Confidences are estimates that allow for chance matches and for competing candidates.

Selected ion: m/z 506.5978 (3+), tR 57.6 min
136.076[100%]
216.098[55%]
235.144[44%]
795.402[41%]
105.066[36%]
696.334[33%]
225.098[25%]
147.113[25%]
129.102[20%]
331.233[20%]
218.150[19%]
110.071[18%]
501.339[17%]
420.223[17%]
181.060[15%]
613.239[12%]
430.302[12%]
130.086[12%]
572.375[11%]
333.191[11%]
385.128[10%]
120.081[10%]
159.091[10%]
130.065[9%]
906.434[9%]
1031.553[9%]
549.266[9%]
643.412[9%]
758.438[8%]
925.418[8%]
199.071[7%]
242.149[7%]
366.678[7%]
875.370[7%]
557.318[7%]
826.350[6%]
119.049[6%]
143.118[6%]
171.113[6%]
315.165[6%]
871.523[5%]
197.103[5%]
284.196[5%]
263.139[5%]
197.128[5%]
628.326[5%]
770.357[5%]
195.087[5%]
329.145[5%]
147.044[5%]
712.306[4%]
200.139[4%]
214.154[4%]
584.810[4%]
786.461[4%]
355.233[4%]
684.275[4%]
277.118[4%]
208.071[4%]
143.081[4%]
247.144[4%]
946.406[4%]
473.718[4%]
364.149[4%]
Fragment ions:
  147.113 y1 +K
  218.150 y2 +A
  331.233 y3 +L
  430.302 y4 +V
  501.339 y5 +A
  572.375 y6 +A
  643.412 y7 +A
  758.438 y8 +D
  871.523 y9 +L
  1031.553 y10 +C[Carbamidomethyl]
  584.810 y11^2+ +H
  628.326 y12^2+ +S
  263.139 b2 +YV
  875.370 b7
  946.406 b8 +A
  129.102 y1-H2O
  130.086 y1-NH3
  200.139 y2-H2O
  235.144 a2
  143.081 internal AA
  143.118 internal AV-CO
  171.113 internal AV
  197.103 internal SH-CO
  225.098 internal SH
  242.149 internal AAV
  284.196 internal AVL
  329.145 internal DAAA
  355.233 internal AAVL
  385.128 internal SHC[Carbamidomethyl]
  110.071 immonium H
  136.076 immonium Y
Possible identities:
- YVSHC[Carbamidomethyl]LDAAAVLAK 0.99
Chemical formula: C67H108N18O20S
Theoretical neutral mass: 1516.7708 Da
Matched intensity: 54%
Bond coverage: 12 of 13
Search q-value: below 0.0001
Protein: Pyruvate dehydrogenase E1 component subunit beta (pdhb, A0A8P4KJZ4)

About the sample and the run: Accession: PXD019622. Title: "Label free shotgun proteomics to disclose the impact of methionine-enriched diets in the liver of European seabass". The biological material was derived from Dicentrarchus labrax. European seabass juveniles were fed plant-based diets with four dietary methionine levels (0.77%, 1%, 1.36% and 1.66% w/w; 1% is the reference diet) for 85 days in triplicate tanks. Liver proteomes of three fish per tank (nine per diet) were compared by label-free shotgun proteomics to assess the hepatic response to methionine supplementation. Proteins were cut into peptides with trypsin. The mass spectrometer used for acquisition was Q Exactive.